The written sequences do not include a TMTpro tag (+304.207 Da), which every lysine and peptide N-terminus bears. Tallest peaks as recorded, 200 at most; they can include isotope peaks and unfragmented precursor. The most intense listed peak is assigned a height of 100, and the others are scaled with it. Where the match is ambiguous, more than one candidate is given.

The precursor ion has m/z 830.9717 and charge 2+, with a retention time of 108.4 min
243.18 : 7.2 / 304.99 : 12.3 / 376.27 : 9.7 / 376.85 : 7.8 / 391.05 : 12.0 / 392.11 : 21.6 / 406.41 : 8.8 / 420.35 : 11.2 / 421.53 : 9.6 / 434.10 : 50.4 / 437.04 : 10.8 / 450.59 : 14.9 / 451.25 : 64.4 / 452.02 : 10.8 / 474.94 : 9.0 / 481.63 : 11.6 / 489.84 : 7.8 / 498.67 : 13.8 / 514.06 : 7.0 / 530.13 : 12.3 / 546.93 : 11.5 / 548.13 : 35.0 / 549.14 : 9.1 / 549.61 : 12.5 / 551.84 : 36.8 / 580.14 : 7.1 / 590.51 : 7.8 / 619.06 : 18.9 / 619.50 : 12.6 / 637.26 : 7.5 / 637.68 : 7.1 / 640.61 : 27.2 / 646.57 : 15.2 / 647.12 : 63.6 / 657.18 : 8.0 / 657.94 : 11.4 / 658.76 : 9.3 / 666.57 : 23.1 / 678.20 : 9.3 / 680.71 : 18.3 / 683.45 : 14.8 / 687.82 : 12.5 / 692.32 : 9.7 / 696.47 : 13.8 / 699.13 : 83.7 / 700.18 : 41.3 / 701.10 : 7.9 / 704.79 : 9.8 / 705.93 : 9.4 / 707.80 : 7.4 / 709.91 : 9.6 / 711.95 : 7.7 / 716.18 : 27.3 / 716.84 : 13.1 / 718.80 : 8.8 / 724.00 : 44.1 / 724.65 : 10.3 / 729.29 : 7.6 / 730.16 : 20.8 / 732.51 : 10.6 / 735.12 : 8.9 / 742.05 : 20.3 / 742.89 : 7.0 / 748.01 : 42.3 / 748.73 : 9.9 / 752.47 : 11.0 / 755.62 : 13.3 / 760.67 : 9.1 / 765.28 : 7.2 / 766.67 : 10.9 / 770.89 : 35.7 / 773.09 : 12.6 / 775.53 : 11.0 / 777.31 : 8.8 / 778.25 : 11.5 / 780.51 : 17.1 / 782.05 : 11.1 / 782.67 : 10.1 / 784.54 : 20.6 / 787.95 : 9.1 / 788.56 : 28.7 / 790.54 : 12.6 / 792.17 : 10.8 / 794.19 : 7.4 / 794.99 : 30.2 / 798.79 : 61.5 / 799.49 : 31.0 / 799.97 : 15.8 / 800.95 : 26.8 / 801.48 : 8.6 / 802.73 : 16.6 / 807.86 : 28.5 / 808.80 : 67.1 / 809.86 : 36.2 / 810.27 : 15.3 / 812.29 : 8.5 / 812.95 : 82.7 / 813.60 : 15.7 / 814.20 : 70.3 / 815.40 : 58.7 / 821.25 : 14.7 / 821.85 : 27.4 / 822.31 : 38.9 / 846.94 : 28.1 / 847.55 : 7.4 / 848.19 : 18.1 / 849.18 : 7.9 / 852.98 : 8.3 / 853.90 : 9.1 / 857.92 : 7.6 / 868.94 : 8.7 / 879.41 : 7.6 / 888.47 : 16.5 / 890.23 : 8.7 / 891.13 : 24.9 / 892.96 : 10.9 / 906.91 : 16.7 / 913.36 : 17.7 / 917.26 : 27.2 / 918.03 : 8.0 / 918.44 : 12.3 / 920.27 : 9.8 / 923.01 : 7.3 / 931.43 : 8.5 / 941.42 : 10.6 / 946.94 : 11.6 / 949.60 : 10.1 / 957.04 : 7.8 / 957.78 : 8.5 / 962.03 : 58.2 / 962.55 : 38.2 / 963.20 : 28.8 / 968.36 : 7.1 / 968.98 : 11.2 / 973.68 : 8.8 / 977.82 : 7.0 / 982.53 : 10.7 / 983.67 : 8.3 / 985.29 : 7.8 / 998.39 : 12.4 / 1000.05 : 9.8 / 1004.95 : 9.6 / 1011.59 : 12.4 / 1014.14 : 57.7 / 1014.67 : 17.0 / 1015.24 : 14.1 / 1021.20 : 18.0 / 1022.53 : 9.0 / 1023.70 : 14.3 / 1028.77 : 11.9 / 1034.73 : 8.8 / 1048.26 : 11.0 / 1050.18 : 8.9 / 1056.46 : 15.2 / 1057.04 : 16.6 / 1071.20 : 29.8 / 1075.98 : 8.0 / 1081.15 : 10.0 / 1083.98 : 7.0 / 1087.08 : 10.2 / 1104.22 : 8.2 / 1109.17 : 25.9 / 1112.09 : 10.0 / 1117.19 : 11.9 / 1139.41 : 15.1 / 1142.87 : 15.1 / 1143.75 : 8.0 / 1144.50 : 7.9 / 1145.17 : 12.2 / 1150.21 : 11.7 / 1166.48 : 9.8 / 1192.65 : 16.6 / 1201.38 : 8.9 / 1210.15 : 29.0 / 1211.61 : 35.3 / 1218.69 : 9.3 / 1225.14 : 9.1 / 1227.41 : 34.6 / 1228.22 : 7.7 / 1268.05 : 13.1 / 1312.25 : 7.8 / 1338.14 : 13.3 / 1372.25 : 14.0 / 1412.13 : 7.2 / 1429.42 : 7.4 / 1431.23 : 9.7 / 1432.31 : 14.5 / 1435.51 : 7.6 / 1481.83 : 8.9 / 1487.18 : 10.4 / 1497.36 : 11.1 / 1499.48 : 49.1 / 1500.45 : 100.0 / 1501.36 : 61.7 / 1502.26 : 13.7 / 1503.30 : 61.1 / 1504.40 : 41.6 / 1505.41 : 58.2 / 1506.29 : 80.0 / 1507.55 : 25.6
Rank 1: ENVTVDFTK [almost certain, 99%]
PTMs: only the fixed ones
Chemical formula: C62[13C]14H123N13[15N]4O23
Calculated mass: 1659.9329 Da
Error: -2.4 ppm
Intensity explained: 17%
Bonds covered: 7 of 8
Observed mass: 1659.929 Da
Cleavage: one end was not made by the enzyme
Residues whose order the peaks leave open: F7-T8
Peak labels: 451.25 = y1, 699.13 = y3, 814.20 = y4, 913.36 = y5, 1014.14 = y6, 1227.41 = y8, 434.10 = b1, 548.13 = b2, 647.12 = b3, 748.01 = b4, 530.13 = b2-18, 730.16 = b4-18, 619.06 = a3, 821.85 = p-18^2, 549.14 = b2+i, 700.18 = y3+i, 1228.22 = y8+i

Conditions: This sample is of Bacillus phage SPO1 origin. Sample conditions: material: phage-infected cell lysate; extract: soluble protein after heat treatment (PISA); multiplexed conditions: buffer control, 3′3′-cGAMP 200 µM, 3′3′-cGG 200 µM; heat gradient 48–58 °C. Digest: trypsin. Spectra from Orbitrap Eclipse, fragmentation method CID. The fragment scans are low resolution (about ±0.5 m/z).